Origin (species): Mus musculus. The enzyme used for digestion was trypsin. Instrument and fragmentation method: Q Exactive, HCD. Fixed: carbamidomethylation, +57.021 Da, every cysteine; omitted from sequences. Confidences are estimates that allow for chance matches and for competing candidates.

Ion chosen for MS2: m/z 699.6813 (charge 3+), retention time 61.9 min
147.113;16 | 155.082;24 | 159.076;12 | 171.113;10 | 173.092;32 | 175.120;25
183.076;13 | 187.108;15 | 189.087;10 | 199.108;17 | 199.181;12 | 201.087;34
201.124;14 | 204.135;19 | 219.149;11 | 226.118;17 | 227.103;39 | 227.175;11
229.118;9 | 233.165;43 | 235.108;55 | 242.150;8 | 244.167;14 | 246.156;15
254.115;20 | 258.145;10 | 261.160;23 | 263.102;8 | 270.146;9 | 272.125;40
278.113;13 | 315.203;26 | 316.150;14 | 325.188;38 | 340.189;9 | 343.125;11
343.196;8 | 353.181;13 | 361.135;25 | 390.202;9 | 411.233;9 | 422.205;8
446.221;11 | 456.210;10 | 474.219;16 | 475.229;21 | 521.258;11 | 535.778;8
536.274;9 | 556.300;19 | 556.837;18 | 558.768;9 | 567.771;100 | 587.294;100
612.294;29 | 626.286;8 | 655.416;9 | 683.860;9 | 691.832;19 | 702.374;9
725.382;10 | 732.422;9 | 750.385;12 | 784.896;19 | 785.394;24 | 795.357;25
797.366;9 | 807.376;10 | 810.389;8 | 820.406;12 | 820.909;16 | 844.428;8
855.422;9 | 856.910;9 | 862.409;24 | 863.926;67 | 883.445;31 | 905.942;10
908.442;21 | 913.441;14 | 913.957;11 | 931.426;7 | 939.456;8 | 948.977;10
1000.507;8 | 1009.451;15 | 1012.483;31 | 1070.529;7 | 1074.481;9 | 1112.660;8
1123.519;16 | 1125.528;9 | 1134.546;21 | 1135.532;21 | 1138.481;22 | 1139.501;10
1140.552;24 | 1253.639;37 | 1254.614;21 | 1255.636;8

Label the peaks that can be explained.
863.926 -> y16++; 272.125 -> b3; 1253.639 -> y11; 201.087 -> b2; 173.092 -> a2; 883.445 -> y8; 1012.483 -> y9; 612.294 -> y5; 315.203 -> y3; 361.135 -> int. SASD; 785.394 -> y14++ isotope; 1140.552 -> y10; 475.229 -> y4; 254.115 -> b3-H2O; 784.896 -> y14++; 820.909 -> y15++ isotope; 147.113 -> y1; 1123.519 -> y10-NH3; 316.150 -> int. SDI; 201.124 -> y2-NH3; 183.076 -> b2-H2O; 353.181 -> b4-H2O; 820.406 -> y15++; 258.145 -> int. AVS; 948.977 -> y18++; 725.382 -> y6; 683.860 -> y12++; 855.422 -> y16-NH3++; 390.202 -> y7-NH3++; 242.150 -> int. AAV

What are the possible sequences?
EAAVSASDILQESAIHCPAK [high]

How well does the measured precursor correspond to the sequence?
The expected m/z is 699.6809, making the error +0.6 ppm.

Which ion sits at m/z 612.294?
m/z 612.294: y5, the last 5 residues (HCPAK), charge 1+.

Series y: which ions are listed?
y1, y3, y4, y5, y6, y8, y9, y10, y11, y12, y14, y15, y16 and y18.

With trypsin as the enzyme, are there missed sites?
None.